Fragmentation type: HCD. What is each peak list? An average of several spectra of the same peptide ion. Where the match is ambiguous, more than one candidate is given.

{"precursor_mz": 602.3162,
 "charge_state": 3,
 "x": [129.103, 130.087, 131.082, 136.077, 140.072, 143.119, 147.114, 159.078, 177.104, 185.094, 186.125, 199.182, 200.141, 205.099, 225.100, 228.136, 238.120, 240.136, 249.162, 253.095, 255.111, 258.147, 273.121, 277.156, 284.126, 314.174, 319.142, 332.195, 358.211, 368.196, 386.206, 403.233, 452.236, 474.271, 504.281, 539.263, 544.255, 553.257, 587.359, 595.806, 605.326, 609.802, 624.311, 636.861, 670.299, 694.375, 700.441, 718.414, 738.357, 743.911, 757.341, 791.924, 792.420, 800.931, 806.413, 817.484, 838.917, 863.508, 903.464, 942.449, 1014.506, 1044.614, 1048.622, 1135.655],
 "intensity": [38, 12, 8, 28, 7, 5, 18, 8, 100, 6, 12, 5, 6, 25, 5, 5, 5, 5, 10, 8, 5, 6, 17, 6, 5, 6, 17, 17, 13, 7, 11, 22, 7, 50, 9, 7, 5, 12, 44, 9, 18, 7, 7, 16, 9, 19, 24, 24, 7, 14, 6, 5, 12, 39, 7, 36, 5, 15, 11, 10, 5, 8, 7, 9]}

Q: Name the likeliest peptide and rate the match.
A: GFNVDHSGKYLIAAGQK
Conf.: secure

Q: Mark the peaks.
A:
ion	m/z
y1-H2O	129.103
y1-NH3	130.087
imm. Y	136.077
y1	147.114
a2	177.104
GK internal	186.125
b2	205.099
HS internal	225.100
YL-CO internal	249.162
DH internal	253.095
y2-NH3	258.147
YL internal	277.156
b3	319.142
y3	332.195
y4-NH3	386.206
y4	403.233
y5	474.271
b10-H2O^2+	544.255
b10^2+	553.257
y6	587.359
b11^2+	609.802
y12^2+	636.861
b6	670.299
y13^2+	694.375
y7	700.441
y14^2+	743.911
y15-H2O^2+	791.924
y15-NH3^2+	792.420
y15^2+	800.931
y8	863.508
b9	942.449
y10	1048.622
y11	1135.655

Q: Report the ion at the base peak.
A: Ion: a2. m/z: 177.104. Corresponds to the first 2 residues (GF), charge 1+, minus CO.

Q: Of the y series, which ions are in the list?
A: y1, y3, y4, y5, y6, y7, y8, y10, y11, y12, y13, y14 and y15.